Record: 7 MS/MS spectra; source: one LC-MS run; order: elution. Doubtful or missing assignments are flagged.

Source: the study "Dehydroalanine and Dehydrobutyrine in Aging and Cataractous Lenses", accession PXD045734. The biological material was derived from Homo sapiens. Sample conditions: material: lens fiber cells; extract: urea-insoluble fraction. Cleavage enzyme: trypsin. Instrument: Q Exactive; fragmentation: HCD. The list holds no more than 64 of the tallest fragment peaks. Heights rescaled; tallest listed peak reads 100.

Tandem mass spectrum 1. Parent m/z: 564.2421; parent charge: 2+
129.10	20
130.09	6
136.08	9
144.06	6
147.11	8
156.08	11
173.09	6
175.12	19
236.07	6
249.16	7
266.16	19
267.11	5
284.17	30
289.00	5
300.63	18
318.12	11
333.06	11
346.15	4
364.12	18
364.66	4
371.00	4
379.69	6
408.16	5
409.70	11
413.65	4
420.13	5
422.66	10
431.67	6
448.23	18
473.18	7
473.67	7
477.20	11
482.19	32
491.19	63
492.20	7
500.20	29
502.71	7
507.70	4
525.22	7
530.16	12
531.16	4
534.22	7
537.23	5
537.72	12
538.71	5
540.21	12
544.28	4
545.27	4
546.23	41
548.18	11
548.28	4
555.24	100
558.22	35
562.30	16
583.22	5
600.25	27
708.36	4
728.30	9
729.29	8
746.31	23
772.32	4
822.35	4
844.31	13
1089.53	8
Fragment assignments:
  147.11 y1 +K
  284.17 y2 +H
  507.70 y7(2+)
  600.25 b4
  300.63 b4(2+)
  729.29 b5 +E
  844.31 b6 +D
  422.66 b6(2+)
  491.19 b7(2+) +H
  129.10 y1-H2O
  130.09 y1-NH3
  266.16 y2-H2O
  583.22 b4-NH3
  413.65 b6-H2O(2+)
  482.19 b7-H2O(2+)
  249.16 a2
  555.24 parent-H2O(2+)
  136.08 imm. Y
Peptide: LYEREDHK + a calcium ion in place of two protons (+37.947 Da) (site open)
Confidence: probable

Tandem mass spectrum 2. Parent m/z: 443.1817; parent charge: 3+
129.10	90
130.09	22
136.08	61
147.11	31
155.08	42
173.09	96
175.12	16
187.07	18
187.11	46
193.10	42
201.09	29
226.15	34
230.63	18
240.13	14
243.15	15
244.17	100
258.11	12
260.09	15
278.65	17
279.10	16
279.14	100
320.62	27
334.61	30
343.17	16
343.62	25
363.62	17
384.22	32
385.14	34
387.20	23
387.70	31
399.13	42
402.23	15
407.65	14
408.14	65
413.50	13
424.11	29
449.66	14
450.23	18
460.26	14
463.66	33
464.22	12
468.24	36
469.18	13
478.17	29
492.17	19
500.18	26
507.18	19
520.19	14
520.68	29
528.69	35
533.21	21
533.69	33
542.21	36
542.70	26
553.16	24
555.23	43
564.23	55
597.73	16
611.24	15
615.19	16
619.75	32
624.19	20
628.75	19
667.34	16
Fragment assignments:
  147.11 y1 +K
  244.17 y2 +P
  402.23 y4 +GT
  564.23 y11(2+)
  628.75 y12(2+) +E
  201.09 b2 +AE
  258.11 b3 +G
  129.10 y1-H2O
  130.09 y1-NH3
  226.15 y2-H2O
  384.22 y4-H2O
  555.23 y11-H2O(2+)
  619.75 y12-H2O(2+)
  173.09 a2
Peptide: AEGAATEEEGTPK and a calcium ion in place of two protons (+37.947 Da), position not fixed by the fragments
Confidence: probable

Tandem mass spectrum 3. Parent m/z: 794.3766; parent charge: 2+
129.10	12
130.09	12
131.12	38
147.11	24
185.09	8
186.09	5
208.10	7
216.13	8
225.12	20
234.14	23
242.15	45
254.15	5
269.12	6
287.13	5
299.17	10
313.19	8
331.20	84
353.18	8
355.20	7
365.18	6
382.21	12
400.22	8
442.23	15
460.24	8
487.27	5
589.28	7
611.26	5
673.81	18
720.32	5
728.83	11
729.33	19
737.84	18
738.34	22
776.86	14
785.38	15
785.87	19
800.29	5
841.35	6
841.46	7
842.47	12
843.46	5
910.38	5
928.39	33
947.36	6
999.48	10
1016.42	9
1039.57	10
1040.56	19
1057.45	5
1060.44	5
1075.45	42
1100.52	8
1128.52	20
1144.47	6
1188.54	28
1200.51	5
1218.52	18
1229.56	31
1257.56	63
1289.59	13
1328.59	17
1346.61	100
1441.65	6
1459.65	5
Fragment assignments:
  147.11 y1 +K
  234.14 y2 +S
  331.20 y3 +P
  460.24 y4 +E
  589.28 y5 +E
  928.39 y8 +STE[Cation:Na]
  1075.45 y9 +F
  1188.54 y10 +L
  1289.59 y11 +T
  1346.61 y12 +G
  673.81 y12(2+)
  737.84 y13(2+) +Q
  242.15 b2 +LQ
  299.17 b3 +G
  400.22 b4 +T
  999.48 b9
  1128.52 b10 +E
  1257.56 b11 +E
  1441.65 b13 +PS
  129.10 y1-H2O
  130.09 y1-NH3
  216.13 y2-H2O
  313.19 y3-H2O
  442.23 y4-H2O
  910.38 y8-H2O
  1057.45 y9-H2O
  1328.59 y12-H2O
  728.83 y13-H2O(2+)
  729.33 y13-NH3(2+)
  225.12 b2-NH3
  382.21 b4-H2O
  1100.52 a10
  1229.56 a11
  785.38 parent-H2O(2+)
  185.09 internal-PS
  186.09 internal-QG
  269.12 internal-QGT-H2O
  287.13 internal-QGT
  738.34 y13(2+) isotope
  785.87 parent-H2O(2+) isotope
Peptide: LQGTLFSTEEEPSK plus a sodium ion in place of a proton (+21.982 Da), site not determined
Confidence: probable

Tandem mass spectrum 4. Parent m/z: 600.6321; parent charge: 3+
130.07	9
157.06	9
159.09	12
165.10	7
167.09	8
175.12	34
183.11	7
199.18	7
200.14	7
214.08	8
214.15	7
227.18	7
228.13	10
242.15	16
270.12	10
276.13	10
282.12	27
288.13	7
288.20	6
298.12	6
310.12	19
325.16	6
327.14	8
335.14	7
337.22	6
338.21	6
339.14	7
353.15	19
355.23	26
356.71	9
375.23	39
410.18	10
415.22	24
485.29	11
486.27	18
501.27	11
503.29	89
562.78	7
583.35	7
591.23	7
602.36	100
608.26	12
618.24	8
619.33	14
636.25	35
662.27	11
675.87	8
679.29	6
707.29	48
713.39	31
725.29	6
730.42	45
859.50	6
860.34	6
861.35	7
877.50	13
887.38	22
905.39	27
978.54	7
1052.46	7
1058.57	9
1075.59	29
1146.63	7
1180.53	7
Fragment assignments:
  175.12 y1 +R
  288.20 y2 +I
  375.23 y3 +S
  503.29 y4 +Q
  602.36 y5 +V
  730.42 y6 +Q
  877.50 y7 +F
  978.54 y8 +T
  1075.59 y9 +P
  1146.63 y10 +A
  485.29 y4-H2O
  486.27 y4-NH3
  713.39 y6-NH3
  356.71 y6-H2O(2+)
  1058.57 y9-NH3
  298.12 b2-H2O
  636.25 b5-H2O
  707.29 b6-H2O
  905.39 b8-H2O
  1052.46 b9-H2O
  1180.53 b10-H2O
  288.13 a2
  200.14 internal-QV-CO
  228.13 internal-QV
  276.13 internal-FQ
  282.12 internal-SH[Carbamidomethyl]
  353.15 internal-SH[Carbamidomethyl]A
  410.18 internal-GSH[Carbamidomethyl]A
  159.09 imm. W
Peptide: EWGSH[Carbamidomethyl]APTFQVQSIR
Confidence: possible
Other possibilities: [Carbamidomethyl]-EWGSHAPTFQVQSIR, unlikely
The peaks do not settle the modification site.

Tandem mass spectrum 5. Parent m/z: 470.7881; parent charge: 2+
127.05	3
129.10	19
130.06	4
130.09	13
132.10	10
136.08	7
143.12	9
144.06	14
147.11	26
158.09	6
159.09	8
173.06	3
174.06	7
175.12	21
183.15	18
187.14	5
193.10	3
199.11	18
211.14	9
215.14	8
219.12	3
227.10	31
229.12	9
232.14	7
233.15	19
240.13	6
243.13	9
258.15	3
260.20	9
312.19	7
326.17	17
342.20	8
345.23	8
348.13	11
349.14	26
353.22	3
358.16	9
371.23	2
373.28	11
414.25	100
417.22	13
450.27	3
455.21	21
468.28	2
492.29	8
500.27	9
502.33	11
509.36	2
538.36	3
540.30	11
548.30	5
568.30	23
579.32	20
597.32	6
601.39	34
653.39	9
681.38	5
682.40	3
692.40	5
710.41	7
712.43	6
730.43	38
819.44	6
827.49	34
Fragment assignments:
  147.11 y1 +K
  260.20 y2 +L
  373.28 y3 +L
  502.33 y4 +Q[Deamidated]
  601.39 y5 +V
  730.43 y6 +E
  827.49 y7 +P
  414.25 y7(2+)
  211.14 b2 +LP
  568.30 b5 +EVQ[Deamidated]
  681.38 b6 +L
  129.10 y1-H2O
  130.09 y1-NH3
  712.43 y6-H2O
  183.15 a2
  312.19 a3
  540.30 a5
  199.11 internal-PE-CO
  215.14 internal-Q[Deamidated]L-CO
  227.10 internal-PE
  229.12 internal-EV
  243.13 internal-Q[Deamidated]L
  326.17 internal-PEV
  342.20 internal-VQ[Deamidated]L
  358.16 internal-EVQ[Deamidated]
  455.21 internal-PEVQ[Deamidated]
Peptide: LPEVQ[Deamidated]LLK
Confidence: confident
Monoisotopic mass: 939.5641 Da
Bonds covered: 7 of 7

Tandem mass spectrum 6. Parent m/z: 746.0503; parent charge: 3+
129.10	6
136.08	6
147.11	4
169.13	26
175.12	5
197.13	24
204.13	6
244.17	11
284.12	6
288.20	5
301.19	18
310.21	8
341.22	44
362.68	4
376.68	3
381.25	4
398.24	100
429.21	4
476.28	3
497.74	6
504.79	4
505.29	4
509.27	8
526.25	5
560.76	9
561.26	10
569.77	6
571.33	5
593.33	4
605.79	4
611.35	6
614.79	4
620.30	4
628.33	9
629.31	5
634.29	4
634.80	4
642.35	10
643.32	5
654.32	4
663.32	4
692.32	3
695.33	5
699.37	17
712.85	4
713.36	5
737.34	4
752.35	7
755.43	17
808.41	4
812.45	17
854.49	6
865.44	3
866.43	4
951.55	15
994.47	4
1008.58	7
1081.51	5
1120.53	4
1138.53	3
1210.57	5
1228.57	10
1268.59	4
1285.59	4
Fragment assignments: -
Peptide: no confident match

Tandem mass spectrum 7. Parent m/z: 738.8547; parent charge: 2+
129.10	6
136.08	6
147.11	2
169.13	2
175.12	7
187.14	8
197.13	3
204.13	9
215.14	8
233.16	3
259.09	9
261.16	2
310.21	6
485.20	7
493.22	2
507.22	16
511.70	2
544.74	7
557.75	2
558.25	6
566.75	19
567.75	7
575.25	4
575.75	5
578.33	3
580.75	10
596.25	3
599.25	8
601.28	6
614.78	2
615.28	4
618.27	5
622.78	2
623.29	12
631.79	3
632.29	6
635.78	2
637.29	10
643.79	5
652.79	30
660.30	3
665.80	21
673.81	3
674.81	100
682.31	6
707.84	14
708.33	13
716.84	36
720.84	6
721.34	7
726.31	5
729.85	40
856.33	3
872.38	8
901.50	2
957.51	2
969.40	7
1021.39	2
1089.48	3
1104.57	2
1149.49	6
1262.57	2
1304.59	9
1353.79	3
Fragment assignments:
  147.11 y1 +K
  204.13 y2 +G
  578.33 y5 +NFL
  1149.49 y9
  575.25 y9(2+)
  1262.57 y10 +I
  631.79 y10(2+)
  682.31 y11(2+) +T
  215.14 b2 +LT
  129.10 y1-H2O
  622.78 y10-H2O(2+)
  197.13 b2-H2O
  310.21 b3-H2O
  187.14 a2
  729.85 parent-H2O(2+)
  575.75 y9(2+) isotope
Peptide: LTIFEQENFLGK and a calcium ion in place of two protons (+37.947 Da), position not fixed by the fragments
Confidence: likely